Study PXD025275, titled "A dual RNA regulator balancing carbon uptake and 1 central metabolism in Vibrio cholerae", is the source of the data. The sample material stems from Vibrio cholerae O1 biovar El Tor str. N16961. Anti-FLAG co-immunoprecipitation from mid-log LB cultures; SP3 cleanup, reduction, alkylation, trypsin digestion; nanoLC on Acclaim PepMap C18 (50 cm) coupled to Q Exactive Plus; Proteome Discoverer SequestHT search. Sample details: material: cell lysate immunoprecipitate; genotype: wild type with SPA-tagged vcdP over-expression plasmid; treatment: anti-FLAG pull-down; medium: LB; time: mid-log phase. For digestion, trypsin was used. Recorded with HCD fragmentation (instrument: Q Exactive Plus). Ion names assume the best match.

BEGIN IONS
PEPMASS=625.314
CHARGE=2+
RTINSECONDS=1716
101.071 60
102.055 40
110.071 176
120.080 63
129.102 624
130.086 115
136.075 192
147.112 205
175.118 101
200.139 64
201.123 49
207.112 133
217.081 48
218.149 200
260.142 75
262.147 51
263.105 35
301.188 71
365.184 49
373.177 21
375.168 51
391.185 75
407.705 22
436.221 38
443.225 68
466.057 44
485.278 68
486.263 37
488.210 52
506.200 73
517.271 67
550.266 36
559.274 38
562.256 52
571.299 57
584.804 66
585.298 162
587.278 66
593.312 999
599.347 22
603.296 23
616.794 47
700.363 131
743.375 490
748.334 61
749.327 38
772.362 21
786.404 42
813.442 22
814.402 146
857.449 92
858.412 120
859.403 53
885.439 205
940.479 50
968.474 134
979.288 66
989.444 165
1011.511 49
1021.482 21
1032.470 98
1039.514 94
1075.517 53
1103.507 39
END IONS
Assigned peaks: y(1) +K (147.112), y(2) +A (218.149), y(3) +M(ox) (365.184), y(4) +A (436.221), y(5) +N (550.266), y(9) 2+ (517.271), b(2) +TD (217.081), b(3) +R (373.177), b(4) +D (488.210), b(5) +V (587.278), b(6) +I (700.363), b(7) +N (814.402), b(7) 2+ (407.705), b(8) +A (885.439), b(8) 2+ (443.225), b(9) +M(ox) (1032.470), b(10) +A (1103.507), y(1)-H2O (129.102), y(1)-NH3 (130.086), y(2)-H2O (200.139), y(2)-NH3 (201.123), y(3)-CH4SO (301.188), y(5)-CH4SO (486.263), y(6)-CH4SO (599.347), y(8)-CH4SO (813.442), y(9)-CH4SO 2+ (485.278), b(9)-CH4SO (968.474), b(10)-CH4SO (1039.514), a(7) (786.404), a(8) (857.449), a(10) (1075.517), prec-CH4SO 2+ (593.312), prec-NH3 2+ (616.794)
Likeliest peptide: TDRDVINAM(ox)AK
Estimated confidence: 0.99
Modified residues: oxidation on M9 | Molecular formula: C50H88N16O19S | Theoretical neutral mass: 1248.6132 Da | Matched intensity: 60% | Protein: Efflux pump component MtrF (VC_0880, Q9KTM2) | Residues: 352-362 | Taxon: Vibrio cholerae | Precursor neutral mass: 1248.613 Da